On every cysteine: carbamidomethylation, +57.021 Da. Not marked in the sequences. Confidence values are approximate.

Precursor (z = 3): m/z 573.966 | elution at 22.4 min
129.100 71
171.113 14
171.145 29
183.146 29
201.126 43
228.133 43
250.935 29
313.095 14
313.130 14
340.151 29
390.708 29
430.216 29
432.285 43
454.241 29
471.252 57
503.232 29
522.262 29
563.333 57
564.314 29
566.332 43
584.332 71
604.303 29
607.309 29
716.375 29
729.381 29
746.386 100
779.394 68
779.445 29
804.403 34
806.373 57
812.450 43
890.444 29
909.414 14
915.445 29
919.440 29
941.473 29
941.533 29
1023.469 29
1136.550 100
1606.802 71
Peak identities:
y4	432.285
y5 +M	563.333
y7 +SE	779.394
y9 +DE	1023.469
y10 +I	1136.550
y13^2 +NKL	746.386
y14 +D	1606.802
b4	471.252
b5 +L	584.332
b7 +ID	812.450
y8-18	890.444
y9-18^2	503.232
b5-18	566.332
a2	201.126
Peptide candidates:
1. IDNKLIDESEMTLAK (near certain, 99%)
PTMs: none
Molecular formula: C73H126N18O27S
Explained intensity: 50%
Bonds covered: 9 of 14
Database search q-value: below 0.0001
Neutral mass: 1718.876 Da
Residues the ladder does not order: N3-K4, S9-E10, T12-K15

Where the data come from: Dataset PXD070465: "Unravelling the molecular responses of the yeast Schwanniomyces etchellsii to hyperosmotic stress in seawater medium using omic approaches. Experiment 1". Sample details: organism: Schwanniomyces etchellsii; strain: CECT 11406; material: yeast cells. The proteins underwent trypsin digestion. The spectra were recorded on TripleTOF 6600+.